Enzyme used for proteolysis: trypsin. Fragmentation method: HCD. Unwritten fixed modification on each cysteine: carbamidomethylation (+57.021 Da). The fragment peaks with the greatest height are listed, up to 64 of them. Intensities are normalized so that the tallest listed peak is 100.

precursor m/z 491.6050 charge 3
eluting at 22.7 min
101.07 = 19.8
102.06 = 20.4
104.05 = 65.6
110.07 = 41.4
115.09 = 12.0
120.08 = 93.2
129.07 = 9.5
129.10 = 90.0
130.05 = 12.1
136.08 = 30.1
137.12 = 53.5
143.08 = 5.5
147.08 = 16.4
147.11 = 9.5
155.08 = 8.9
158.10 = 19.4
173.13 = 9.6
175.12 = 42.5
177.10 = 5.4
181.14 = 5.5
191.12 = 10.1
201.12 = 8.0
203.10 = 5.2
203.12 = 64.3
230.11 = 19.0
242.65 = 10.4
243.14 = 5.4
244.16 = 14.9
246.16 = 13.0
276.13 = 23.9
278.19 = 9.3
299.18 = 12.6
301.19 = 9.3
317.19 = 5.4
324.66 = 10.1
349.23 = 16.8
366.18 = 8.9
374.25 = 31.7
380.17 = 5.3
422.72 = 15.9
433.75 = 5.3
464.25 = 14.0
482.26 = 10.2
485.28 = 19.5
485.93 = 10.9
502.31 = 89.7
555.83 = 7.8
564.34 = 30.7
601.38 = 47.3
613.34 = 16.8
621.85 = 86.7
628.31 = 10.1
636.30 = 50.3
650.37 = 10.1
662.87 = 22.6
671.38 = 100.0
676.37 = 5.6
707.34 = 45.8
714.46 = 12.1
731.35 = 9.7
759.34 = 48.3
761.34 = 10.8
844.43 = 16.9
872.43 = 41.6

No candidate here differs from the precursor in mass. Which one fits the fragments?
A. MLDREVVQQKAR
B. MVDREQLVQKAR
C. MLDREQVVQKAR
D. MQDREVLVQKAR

Final answer: B, MVDREQLVQKAR. Number of matched b and y ions: 5 for A, 13 for B, 8 for C and 11 for D.

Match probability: 0.99
Peak annotations:
mz,ion
101.07,Imm-Q
102.06,Imm-E
104.05,Imm-M
175.12,y1
203.12,a2
243.14,y4-NH3^2
246.16,y2
301.19,y5^2
374.25,y3
380.17,b6^2
485.28,y4-NH3
485.93,precursor-NH3^3
502.31,y4
555.83,y9-NH3^2
564.34,y9^2
601.38,y5
613.34,y10-NH3^2
621.85,y10^2
662.87,y11-NH3^2
671.38,y11^2
714.46,y6
731.35,a6
759.34,b6
844.43,a7
872.43,b7